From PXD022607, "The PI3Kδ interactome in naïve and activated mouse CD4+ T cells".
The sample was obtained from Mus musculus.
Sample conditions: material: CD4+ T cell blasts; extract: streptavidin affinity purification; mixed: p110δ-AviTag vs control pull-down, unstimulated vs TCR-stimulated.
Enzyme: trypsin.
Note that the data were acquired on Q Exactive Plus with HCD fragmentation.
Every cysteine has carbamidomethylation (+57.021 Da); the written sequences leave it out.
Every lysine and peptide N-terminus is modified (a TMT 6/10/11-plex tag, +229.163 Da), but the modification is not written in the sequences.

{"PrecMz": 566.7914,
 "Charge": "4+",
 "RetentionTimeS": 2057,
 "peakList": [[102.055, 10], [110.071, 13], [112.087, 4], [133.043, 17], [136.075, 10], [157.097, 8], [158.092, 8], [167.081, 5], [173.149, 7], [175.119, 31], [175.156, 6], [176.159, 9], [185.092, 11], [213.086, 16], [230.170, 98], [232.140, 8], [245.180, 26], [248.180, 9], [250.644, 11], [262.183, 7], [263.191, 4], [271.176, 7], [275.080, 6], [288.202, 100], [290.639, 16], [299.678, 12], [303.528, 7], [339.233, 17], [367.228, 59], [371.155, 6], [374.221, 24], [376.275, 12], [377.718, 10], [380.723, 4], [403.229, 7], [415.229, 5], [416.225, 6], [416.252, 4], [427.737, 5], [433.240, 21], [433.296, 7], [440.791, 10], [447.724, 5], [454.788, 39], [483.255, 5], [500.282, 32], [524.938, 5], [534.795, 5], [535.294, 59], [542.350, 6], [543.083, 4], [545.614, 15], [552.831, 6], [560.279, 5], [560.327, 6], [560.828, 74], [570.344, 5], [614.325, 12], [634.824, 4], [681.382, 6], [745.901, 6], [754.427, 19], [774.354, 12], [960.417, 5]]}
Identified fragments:
102.055  Imm-E
110.071  Imm-H
112.087  Imm-R-NH3
133.043  Imm-C(cam)
157.097  int. PS-CO
158.092  y1-NH3
167.081  int. PS-H2O
175.119  y1
185.092  int. PS
213.086  int. PD
230.170  tag ion
250.644  y4++
271.176  y2-NH3
275.080  int. CN
288.202  y2
303.528  b4+++
339.233  a1
367.228  b1
371.155  int. PSGE
374.221  b6+++
403.229  y3
454.788  b4++
483.255  y4-NH3
500.282  y4
542.350  int. PSK
560.828  b6++
570.344  int. KPD
614.325  y5
681.382  b9++
745.901  b10++
754.427  int. PSKPD
774.354  y6
960.417  y8
Likeliest peptide: HPSKPDPSGECNPDLR - 99%
Modifications: only the fixed ones
Theoretical neutral mass: 2263.1421 Da
Mass error: -2.5 ppm
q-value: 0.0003
Source protein: Histone-binding protein RBBP4 (Rbbp4, Q60972)
Residues: 157-172
Protein's organism: Mus musculus
Residues whose order the peaks leave open: P2-K4, P5-D6, P7-S8